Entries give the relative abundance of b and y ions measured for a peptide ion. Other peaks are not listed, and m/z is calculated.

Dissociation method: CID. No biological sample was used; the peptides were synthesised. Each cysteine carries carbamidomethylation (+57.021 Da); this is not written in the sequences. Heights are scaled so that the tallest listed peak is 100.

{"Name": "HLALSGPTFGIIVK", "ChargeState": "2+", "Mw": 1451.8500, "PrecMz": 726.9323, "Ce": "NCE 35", "x": [1202.714,1018.593,931.561,1131.677,251.150,1094.599,1207.683,874.540,435.271,1306.752,322.187,522.303,579.325,604.345,653.880,529.371,676.439,981.515,359.265,547.803,924.494,1315.798,246.181,491.261,389.216,466.284,472.349,566.342,601.861,658.403,777.425,462.751], "relInt": [100,57,41,40,36,29,24,22,21,16,14,14,13,13,13,11,11,11,10,10,8,8,5,5,3,3,3,3,3,3,3,2], "assignment": ["y12+","y10+","y9+","y11+","b2+","b11+","b12+","y8+","b4+","b13+","b3+","b5+","b6+","b12++","b13++","y5+","y6+","b10+","y3+","b11++","b9+","y13+","y2+","b10++","b8++","y9++","y4+","y11++","y12++","y13++","b8+","b9++"]}

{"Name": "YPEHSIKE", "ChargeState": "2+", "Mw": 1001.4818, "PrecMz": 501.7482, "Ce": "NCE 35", "x": [420.217,428.222,727.341,613.330,476.271,742.373,839.426,371.690,276.155,855.436,390.166,527.225,614.257,261.123,148.060,389.239,364.174,307.169], "relInt": [100,82,56,29,25,24,22,18,17,17,14,14,13,12,7,4,3,2], "assignment": ["y7++","b7++","b6+","y5+","y4+","y6+","y7+","y6++","y2+","b7+","b3+","b4+","b5+","b2+","y1+","y3+","b6++","y5++"]}

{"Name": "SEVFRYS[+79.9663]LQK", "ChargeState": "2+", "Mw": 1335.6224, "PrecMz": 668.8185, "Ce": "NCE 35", "x": [619.320,511.247,555.254,560.781,782.383,388.255,1190.524], "relInt": [100,3,2,2,2,1,1], "assignment": ["b5+","y7++","y4+","y8++","b6+","y3+","b9+"]}